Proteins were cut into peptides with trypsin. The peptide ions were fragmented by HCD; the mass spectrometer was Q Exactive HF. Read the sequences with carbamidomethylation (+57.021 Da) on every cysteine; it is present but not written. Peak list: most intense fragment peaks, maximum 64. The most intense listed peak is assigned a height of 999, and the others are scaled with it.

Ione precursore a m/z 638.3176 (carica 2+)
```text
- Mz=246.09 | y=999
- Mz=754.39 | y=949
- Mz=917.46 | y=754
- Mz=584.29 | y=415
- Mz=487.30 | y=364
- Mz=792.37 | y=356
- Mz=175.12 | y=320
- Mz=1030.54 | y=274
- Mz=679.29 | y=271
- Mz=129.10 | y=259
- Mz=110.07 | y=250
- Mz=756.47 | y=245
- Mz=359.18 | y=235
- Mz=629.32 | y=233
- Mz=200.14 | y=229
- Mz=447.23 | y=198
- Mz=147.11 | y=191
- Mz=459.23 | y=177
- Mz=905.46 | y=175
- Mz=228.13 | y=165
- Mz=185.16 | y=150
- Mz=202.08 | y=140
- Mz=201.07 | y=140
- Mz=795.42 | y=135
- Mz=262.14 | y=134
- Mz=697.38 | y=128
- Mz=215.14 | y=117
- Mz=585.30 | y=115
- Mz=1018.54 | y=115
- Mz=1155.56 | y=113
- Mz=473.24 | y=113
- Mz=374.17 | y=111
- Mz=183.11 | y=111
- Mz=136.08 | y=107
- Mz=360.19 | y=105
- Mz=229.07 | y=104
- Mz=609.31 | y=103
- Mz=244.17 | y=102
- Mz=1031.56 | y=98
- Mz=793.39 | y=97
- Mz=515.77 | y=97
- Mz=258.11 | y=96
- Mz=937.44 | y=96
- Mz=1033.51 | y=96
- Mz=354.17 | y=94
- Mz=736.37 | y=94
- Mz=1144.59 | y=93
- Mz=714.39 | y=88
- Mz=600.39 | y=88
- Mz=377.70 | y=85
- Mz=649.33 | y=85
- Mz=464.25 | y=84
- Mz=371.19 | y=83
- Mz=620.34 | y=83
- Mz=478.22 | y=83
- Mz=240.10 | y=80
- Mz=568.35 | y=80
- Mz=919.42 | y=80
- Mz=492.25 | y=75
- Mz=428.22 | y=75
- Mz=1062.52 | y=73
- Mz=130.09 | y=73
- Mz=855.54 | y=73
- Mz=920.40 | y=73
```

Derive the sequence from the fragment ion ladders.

Precursor (2+) at m/z 638.3176: neutral mass 1274.621 Da.

The y series is read from the C-terminus and starts from water plus a proton (19.018):
y1 175.12: +156.10 = R
y 447.23: +272.11 = residues not identified by this step
y 584.29: +137.06 = H
y 697.38: +113.09 = L/I
y 754.39: +57.01 = G
y 917.46: +163.07 = Y
y 1030.54: +113.08 = L/I
y 1144.59: +114.05 = N
The whole peptide (MH+) lies 131.04 above the last y ion, matching M

We read the b series from the N-terminus, starting from a proton (1.007):
b2 246.09: +245.08 = perhaps M + N (order unknown)
b3 359.18: +113.09 = L/I

From these steps alone: MNLYGLH[272.11]R. I and L are not distinguished.

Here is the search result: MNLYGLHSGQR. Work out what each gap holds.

Gap 272.11 -> SGQ (272.112)
The peptide's calculated mass is 1274.619 Da.

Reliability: confident
Interpreted peaks: 110.07 (imm H), 136.08 (imm Y), 175.12 (y1), 200.14 (internal NL-CO), 228.13 (internal NL), 229.07 (b2-NH3), 246.09 (b2), 359.18 (b3), 377.70 (y7²⁺), 447.23 (y4), 459.23 (y8²⁺), 515.77 (y9²⁺), 584.29 (y5), 629.32 (p-H2O²⁺), 697.38 (y6), 754.39 (y7), 917.46 (y8), 1030.54 (y9), 1144.59 (y10)